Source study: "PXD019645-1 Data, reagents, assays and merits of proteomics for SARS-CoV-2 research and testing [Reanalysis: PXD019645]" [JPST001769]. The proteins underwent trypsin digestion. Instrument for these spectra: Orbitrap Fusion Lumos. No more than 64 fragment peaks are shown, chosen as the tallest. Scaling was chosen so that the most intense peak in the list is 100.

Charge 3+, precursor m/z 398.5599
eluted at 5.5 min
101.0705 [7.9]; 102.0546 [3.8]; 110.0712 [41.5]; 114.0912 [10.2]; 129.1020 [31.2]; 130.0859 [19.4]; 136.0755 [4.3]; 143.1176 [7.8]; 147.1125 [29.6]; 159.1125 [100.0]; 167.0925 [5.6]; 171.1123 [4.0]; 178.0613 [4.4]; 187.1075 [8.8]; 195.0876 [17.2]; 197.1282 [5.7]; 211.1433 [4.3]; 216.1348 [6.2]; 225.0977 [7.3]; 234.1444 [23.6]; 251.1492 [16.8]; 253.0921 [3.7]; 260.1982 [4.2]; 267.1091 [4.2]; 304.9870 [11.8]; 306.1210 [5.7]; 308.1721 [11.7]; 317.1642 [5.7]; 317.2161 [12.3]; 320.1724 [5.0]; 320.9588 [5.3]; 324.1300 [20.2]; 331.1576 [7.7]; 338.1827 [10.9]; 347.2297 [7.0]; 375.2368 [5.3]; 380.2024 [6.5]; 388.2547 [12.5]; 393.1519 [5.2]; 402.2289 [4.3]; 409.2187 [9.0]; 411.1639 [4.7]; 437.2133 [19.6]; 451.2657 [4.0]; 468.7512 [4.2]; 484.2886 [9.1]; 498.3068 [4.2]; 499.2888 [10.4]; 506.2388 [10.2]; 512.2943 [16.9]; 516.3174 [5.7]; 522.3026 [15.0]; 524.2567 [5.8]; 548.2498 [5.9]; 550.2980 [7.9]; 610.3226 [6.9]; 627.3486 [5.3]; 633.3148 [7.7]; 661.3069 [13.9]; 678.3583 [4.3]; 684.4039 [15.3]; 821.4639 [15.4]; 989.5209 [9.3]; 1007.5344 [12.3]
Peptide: LGHELQQAGLK
ID confidence: very high
Mods: none; Elemental formula: C52H88N16O16; Calculated mass: 1192.6564 Da; Intensity explained: 57%; Bond coverage: 9 of 10; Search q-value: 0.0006; Measured neutral mass: 1192.658 Da; Order taken from the database: L1-G2
Annotation: 101.0705 = immonium Q, 102.0546 = immonium E, 110.0712 = immonium H, 129.1020 = y1-H2O, 130.0859 = y1-NH3, 143.1176 = a2, 147.1125 = y1, 159.1125 = y3 2+, 167.0925 = internal-GH-CO, 171.1123 = b2, 195.0876 = internal-GH, 260.1982 = y2, 267.1091 = internal-HE, 306.1210 = internal-GHE-H2O, 308.1721 = b3, 317.2161 = y3, 324.1300 = internal-GHE, 388.2547 = y4, 409.2187 = a4, 437.2133 = b4, 499.2888 = y5-NH3, 516.3174 = y5, 522.3026 = a5, 550.2980 = b5, 627.3486 = y6-NH3, 678.3583 = b6